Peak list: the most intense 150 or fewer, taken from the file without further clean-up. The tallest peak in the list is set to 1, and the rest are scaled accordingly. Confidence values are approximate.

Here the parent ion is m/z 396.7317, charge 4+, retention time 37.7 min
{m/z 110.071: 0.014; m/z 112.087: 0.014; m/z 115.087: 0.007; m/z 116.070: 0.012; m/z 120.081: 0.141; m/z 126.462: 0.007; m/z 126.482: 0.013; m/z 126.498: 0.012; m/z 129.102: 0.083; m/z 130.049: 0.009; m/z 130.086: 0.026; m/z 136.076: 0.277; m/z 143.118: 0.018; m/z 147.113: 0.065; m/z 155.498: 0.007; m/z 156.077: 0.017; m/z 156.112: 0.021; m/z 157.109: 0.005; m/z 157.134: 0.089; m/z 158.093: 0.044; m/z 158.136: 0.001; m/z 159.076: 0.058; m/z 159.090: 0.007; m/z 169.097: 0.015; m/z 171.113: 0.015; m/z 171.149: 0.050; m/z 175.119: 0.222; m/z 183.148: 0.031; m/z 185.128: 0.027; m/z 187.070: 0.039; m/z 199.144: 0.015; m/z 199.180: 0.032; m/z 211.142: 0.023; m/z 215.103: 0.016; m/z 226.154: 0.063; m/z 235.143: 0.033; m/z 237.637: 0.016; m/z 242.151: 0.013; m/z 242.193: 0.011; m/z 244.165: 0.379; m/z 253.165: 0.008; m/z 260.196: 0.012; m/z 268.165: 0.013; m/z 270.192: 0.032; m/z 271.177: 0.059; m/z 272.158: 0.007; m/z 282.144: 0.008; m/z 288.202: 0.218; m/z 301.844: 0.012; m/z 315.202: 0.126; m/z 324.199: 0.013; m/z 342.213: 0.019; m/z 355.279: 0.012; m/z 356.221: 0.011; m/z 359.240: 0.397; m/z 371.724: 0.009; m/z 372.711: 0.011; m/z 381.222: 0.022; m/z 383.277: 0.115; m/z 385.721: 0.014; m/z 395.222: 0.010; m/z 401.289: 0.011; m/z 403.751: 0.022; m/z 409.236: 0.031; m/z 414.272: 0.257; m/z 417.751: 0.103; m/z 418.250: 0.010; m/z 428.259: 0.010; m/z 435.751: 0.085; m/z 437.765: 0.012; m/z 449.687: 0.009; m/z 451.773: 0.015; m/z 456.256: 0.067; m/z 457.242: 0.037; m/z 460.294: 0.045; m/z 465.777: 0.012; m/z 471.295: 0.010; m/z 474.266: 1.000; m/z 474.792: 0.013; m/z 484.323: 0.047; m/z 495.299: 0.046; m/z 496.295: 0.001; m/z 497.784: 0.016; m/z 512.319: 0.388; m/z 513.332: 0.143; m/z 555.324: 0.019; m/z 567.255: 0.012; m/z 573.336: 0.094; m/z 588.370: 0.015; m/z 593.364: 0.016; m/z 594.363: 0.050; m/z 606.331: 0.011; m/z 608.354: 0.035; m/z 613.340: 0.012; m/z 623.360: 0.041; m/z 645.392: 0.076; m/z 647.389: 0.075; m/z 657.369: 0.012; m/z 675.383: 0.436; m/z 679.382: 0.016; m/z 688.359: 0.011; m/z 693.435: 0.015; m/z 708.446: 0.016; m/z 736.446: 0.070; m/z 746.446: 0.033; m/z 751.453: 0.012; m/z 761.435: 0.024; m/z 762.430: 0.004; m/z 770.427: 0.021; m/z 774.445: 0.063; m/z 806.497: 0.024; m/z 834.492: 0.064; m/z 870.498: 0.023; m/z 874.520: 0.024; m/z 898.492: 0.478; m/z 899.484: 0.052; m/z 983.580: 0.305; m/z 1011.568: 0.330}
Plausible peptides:
1. M(+15.99)KQRPIGALVDALR, 99%
Modifications: oxidation on M1
Chemical formula: C68H122N22O19S
Error: -0.0 ppm
Intensity explained: 44%
Protein match: Pentafunctional AROM polypeptide (SMACR_02366, A0A8S8ZL03)
Position in protein: 515-528
Organism: Sordaria macrospora
Order not shown by the fragments: M1-I6, G7-A8
Fragment matches:
112.087,R-NH3 immonium
157.109,y1-H2O
158.093,y1-NH3
175.119,y1
237.637,y4^2
242.151,internal IGA
268.165,internal PIG
270.192,y2-H2O
271.177,y2-NH3
288.202,y2
342.213,y3-NH3
359.240,y3
385.721,b6^2
456.256,y4-H2O
457.242,y4-NH3
474.266,y4
496.295,b4-CH4SO
497.784,b9-NH3^2
555.324,y5-H2O
573.336,y5
613.340,b11^2
770.427,b6
834.492,b8-CH4SO
870.498,a8
898.492,b8
983.580,a9
1011.568,b9

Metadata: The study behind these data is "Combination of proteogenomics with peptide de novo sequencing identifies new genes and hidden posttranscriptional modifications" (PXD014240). Sample from Sordaria macrospora. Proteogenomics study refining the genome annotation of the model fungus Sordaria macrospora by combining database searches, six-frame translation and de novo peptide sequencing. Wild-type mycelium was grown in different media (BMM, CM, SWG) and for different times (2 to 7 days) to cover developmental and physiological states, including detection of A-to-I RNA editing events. Conditions of this sample: strain: R19027 (wild type); genotype: wild type; genome: PRJNA391581; material: mycelium; time: 7 days; medium: BMM liquid medium; method: trypsin digestion, pH 8. Protease used: trypsin.